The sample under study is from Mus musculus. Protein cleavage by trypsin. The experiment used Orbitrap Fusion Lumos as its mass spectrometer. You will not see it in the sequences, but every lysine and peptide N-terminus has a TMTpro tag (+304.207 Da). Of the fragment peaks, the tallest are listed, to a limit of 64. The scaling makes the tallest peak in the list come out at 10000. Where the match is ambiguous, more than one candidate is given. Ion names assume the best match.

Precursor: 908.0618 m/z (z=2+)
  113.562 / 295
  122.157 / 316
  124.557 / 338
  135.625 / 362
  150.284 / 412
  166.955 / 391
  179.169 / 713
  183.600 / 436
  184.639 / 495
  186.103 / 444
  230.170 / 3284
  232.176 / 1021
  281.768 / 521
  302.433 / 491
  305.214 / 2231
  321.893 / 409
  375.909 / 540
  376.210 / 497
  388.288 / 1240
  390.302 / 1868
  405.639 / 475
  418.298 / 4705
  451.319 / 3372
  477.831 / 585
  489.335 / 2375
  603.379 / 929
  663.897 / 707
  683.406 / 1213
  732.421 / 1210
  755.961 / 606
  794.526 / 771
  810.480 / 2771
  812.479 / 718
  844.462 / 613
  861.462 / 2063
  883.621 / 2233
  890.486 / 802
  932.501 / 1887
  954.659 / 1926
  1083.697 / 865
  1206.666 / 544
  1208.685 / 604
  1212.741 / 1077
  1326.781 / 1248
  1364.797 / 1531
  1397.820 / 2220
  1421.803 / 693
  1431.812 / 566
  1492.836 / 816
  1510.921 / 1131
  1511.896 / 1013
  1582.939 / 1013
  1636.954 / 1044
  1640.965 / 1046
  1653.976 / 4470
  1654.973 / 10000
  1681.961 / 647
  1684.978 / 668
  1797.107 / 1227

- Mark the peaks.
  305.214 → intact tag
390.302 → a1
418.298 → b1
451.319 → y1
489.335 → b2
603.379 → b3
663.897 → y6²⁺
732.421 → b4
861.462 → b5
883.621 → y2
932.501 → b6
954.659 → y3
1083.697 → y4
1212.741 → y5
1326.781 → y6
1364.797 → b7
1397.820 → y7

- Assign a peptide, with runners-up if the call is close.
  1. LANEEAKK	very high, 99%

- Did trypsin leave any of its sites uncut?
  1, namely after K7.

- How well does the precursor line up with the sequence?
  Referenced to the computed m/z of 908.0614, the error is +0.4 ppm.